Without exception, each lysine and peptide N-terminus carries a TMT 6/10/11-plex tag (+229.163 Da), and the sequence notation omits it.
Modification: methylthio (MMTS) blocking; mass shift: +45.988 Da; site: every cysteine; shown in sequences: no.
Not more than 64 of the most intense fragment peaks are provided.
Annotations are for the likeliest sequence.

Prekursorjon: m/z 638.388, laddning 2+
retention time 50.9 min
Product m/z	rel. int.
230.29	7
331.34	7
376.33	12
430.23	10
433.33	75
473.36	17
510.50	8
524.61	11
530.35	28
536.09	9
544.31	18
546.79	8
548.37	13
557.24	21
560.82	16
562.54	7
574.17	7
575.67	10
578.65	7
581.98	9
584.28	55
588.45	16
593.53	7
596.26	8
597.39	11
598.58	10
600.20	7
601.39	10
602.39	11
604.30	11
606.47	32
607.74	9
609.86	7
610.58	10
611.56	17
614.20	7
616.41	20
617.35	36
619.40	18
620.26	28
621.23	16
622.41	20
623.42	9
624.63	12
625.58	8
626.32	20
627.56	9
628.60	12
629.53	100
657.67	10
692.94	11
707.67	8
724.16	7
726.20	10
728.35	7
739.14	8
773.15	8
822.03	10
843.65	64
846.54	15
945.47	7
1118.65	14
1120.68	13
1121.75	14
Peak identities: y1 = 376.33, y2 = 433.33, y3 = 548.37, y4 = 619.40, y6 = 846.54, y7 = 945.47, y7 2+ = 473.36, b1 = 331.34, b2 = 430.23, b3 = 544.31, b5 = 728.35, b6 = 843.65, y3-H2O = 530.35, y4-H2O = 601.39, y4-NH3 = 602.39, precursor-H2O 2+ = 629.53
Candidate sequences: {"TVNIADGK": "high, 99%"}
Modifications: only the fixed ones
Molecular formula: C50[13C]8H100N12[15N]2O17
Theoretical neutral mass: 1274.7600 Da
Explained intensity: 40%
Residues the ladder does not order: none

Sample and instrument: This one is from Homo sapiens. Protein cleavage by trypsin. MS instrument: Orbitrap Fusion Lumos | fragmentation: CID. Fragment masses are of low resolution, good to about 0.5 m/z.